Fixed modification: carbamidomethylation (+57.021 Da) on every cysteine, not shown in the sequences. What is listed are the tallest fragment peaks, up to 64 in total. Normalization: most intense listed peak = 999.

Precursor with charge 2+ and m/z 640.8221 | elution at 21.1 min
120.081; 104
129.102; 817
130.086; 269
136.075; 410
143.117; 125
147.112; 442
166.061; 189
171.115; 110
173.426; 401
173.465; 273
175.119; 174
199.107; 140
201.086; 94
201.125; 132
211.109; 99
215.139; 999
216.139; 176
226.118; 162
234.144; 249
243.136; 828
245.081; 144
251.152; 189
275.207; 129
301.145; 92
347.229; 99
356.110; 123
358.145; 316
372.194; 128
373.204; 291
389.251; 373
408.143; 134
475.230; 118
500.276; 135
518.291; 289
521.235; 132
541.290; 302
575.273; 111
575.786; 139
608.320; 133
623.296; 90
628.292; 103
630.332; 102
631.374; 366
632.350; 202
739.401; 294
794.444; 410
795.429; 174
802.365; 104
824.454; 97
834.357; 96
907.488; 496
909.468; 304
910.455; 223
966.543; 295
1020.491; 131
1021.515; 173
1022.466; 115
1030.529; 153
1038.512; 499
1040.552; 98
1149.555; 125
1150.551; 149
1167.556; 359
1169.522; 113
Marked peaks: a2 = 215.139, b2 = 243.136, y1-18 = 129.102, y8 = 1038.512, y1 = 147.112, y6 = 794.444, immonium Y = 136.075, y3 = 389.251, y5 = 631.374, y9 = 1167.556, y7 = 909.468, y4 = 518.291, y1-17 = 130.086, y9-18 isotope = 1150.551, y4-18 = 500.276, internal EDY = 408.143, y8-18 = 1020.491, y2 = 275.207, y9-18 = 1149.555, y9-18^2 = 575.273
Candidate: IEEDYLENKK 99%
Molecular formula: C56H89N13O21
Precursor mass error: +0.0 ppm
Bond coverage: 9 of 9
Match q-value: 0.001
Organism: Fusobacterium nucleatum
Observed mass: 1279.630 Da
Order not shown by the fragments: none

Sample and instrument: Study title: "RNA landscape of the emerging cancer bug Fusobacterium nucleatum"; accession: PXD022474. The biological source of the sample is Fusobacterium nucleatum subsp. nucleatum ATCC 23726. Proteins were subjected to digestion with trypsin. Instrument: Orbitrap Fusion; fragmentation: HCD.